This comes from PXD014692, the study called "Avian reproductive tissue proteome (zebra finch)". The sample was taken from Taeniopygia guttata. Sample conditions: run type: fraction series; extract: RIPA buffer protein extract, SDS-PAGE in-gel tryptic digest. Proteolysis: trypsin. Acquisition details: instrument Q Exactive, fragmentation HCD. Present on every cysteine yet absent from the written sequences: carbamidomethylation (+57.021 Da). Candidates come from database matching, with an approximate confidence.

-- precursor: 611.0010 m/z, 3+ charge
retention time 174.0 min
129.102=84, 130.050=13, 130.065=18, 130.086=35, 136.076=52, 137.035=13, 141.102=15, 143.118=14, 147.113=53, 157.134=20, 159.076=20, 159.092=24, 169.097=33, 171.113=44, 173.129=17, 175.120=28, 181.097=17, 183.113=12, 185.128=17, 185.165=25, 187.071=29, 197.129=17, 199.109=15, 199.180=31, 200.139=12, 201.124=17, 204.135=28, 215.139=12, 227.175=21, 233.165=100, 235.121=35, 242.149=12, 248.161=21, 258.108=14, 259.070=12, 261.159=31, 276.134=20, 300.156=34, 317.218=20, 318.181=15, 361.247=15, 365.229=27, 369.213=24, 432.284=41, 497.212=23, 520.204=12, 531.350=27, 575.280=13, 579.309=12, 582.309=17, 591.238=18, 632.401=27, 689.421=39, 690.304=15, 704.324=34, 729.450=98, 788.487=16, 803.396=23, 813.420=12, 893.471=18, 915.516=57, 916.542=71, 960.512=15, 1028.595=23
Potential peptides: {"IADFQEVLGEPTVALTK": "99%"}
Mods: none
Error: +2.0 ppm
Bond coverage: 13 of 16
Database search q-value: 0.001
From protein: TBC1 domain family member 13 (TBC1D13, H0Z172)
Residues: 15-31
Protein's organism: Taeniopygia guttata
Precursor neutral mass: 1829.981 Da
Termini: one end was not made by the enzyme
Residues whose order the peaks leave open: I1-A2, F4-Q5, G9-E10
Assignments: 129.102 is y1-H2O; 130.086 is y1-NH3; 147.113 is y1; 157.134 is a2; 185.128 is b2; 248.161 is y2; 300.156 is b3; 361.247 is y3; 365.229 is y7 2+; 369.213 is PTVA internal; 432.284 is y4; 520.204 is DFQE internal; 531.350 is y5; 575.280 is b5; 632.401 is y6; 704.324 is b6; 729.450 is y7; 803.396 is b7; 915.516 is y9; 1028.595 is y10